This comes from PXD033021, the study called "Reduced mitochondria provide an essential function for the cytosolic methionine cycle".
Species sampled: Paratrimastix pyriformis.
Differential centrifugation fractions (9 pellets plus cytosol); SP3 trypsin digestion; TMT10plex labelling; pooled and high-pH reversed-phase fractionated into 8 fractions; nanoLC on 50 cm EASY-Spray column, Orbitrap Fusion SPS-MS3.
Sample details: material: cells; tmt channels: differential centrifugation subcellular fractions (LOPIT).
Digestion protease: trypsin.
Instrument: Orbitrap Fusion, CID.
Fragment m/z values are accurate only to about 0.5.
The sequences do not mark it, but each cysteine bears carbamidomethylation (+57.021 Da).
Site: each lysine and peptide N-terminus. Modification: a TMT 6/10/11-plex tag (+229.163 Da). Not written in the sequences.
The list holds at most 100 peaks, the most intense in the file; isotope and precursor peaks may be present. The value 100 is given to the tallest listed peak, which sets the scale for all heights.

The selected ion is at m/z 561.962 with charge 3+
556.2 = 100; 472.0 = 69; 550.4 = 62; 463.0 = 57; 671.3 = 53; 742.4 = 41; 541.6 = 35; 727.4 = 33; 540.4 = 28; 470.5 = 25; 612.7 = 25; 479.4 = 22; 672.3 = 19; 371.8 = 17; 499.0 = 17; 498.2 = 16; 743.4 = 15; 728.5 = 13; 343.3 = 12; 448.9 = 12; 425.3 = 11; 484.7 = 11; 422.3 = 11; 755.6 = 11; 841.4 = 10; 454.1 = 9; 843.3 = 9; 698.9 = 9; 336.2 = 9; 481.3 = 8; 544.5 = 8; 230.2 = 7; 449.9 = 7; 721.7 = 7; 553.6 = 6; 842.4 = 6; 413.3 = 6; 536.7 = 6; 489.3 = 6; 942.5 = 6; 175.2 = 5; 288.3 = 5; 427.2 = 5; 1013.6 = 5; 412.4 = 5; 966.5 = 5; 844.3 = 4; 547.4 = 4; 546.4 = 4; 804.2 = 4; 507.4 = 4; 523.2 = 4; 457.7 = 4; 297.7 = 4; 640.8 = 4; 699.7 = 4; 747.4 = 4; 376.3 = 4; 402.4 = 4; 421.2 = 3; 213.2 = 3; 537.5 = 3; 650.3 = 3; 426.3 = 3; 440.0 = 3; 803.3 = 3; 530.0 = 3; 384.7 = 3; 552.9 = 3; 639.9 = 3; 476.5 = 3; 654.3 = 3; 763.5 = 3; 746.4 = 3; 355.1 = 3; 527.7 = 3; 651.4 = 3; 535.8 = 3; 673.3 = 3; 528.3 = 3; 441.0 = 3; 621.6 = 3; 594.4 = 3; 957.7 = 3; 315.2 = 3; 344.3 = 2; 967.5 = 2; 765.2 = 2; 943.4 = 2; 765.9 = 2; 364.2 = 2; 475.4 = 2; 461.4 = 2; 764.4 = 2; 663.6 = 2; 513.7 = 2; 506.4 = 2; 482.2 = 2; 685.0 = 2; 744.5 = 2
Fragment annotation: 175.2 (y1) | 288.3 (y2) | 336.2 (y5(2+)) | 343.3 (b1) | 371.8 (y6(2+)) | 422.3 (b2-H2O or y7(2+)) | 425.3 (y3) | 426.3 (y3 isotope) | 463.0 (b7-H2O(2+)) | 472.0 (b7(2+)) | 479.4 (y8(2+)) | 498.2 (b8-H2O(2+)) | 540.4 (y4) | 541.6 (b3) | 556.2 (precursor-H2O(3+)) | 594.4 (b4-H2O) | 671.3 (y5) | 672.3 (y5 isotope) | 698.9 (b11(2+)) | 727.4 (b5) | 728.5 (b5 isotope) | 742.4 (y6) | 743.4 (y6 isotope) | 755.6 (b12(2+)) | 841.4 (b6) | 842.4 (b6 isotope) | 843.3 (y7) | 844.3 (y7 isotope) | 942.5 (b7) | 943.4 (b7 isotope) | 1013.6 (b8)
Likeliest peptide: LPTADNTAMDHLR
Confidence: 99%
Modified residues: only the fixed ones; Monoisotopic mass: 1682.8613 Da; Intensity explained: 63%; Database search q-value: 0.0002; Protein's organism: Paratrimastix pyriformis